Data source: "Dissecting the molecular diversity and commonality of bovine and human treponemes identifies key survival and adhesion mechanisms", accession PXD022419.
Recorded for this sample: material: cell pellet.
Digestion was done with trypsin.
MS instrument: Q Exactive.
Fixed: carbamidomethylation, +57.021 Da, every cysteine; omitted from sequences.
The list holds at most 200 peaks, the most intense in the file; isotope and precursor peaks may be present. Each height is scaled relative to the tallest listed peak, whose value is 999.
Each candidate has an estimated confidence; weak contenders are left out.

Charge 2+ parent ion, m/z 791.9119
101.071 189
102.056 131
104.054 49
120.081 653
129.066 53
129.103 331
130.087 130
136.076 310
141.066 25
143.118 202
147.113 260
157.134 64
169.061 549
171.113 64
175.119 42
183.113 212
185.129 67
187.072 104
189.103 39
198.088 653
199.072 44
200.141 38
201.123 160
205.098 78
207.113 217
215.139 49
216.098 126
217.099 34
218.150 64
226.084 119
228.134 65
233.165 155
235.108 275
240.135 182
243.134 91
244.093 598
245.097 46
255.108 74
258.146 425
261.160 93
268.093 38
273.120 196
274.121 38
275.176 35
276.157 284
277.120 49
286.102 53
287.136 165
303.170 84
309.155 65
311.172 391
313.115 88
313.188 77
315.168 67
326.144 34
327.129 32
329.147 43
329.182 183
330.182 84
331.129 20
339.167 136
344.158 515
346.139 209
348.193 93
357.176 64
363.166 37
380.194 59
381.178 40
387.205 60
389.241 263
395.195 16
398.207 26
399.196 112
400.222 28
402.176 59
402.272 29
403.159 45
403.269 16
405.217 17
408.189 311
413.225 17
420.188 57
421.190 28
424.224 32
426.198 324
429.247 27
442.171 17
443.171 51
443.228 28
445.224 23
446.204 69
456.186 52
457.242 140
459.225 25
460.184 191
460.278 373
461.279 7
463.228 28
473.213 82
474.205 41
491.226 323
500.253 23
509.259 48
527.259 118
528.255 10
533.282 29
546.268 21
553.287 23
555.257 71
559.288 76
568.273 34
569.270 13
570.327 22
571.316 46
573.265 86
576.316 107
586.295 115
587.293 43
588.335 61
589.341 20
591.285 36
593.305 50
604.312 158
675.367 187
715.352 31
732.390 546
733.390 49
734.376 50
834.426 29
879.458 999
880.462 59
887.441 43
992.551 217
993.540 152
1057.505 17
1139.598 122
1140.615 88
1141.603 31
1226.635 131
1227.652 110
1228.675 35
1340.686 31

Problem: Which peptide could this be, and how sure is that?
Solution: EGGLSFIFGSQAIEK - near certain

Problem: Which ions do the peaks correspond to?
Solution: {"101.07": "imm Q", "102.06": "a1", "120.08": "imm F", "129.10": "y1-H2O", "130.09": "y1-NH3", "143.12": "GL-CO internal", "147.11": "y1", "157.13": "AI-CO internal", "169.06": "b2-H2O", "171.11": "GL internal", "183.11": "LS-H2O internal", "185.13": "AI internal", "187.07": "b2", "201.12": "LS internal", "205.10": "FG internal", "207.11": "SF-CO internal", "215.14": "IE-CO internal", "216.10": "a3", "217.10": "SF-H2O internal", "226.08": "b3-H2O", "228.13": "GGL internal", "233.17": "FI-CO internal", "235.11": "SF internal", "243.13": "IE internal", "244.09": "b3", "245.10": "b3 isotope", "255.11": "GSQ-H2O internal", "258.15": "y2-H2O", "261.16": "FI internal", "273.12": "GSQ internal", "274.12": "GSQ internal isotope", "276.16": "y2", "287.14": "SQA internal", "313.19": "QAI internal", "315.17": "GGLS internal", "329.18": "a4", "330.18": "LSF-H2O internal", "339.17": "b4-H2O", "344.16": "GSQA internal", "348.19": "LSF internal", "357.18": "b4", "389.24": "y3", "400.22": "SQAI internal", "405.22": "GLSF internal", "420.19": "FGSQ internal", "421.19": "FGSQ internal isotope", "426.20": "b5-H2O", "460.28": "y4", "461.28": "LSFI internal", "570.33": "y5-H2O", "571.32": "y5-NH3", "573.27": "b6-H2O", "588.34": "y5", "589.34": "y5 isotope", "591.29": "b6", "675.37": "y6", "715.35": "y7-NH3", "732.39": "y7", "733.39": "y7 isotope", "879.46": "y8", "880.46": "y8 isotope", "992.55": "y9", "1139.60": "y10", "1226.64": "y11"}

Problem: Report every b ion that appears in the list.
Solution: b2, b3, b4 and b6.

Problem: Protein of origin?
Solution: IMP dehydrogenase (FUT82_03890, A0A0B7H1R5, Treponema phagedenis), residues 74 to 88.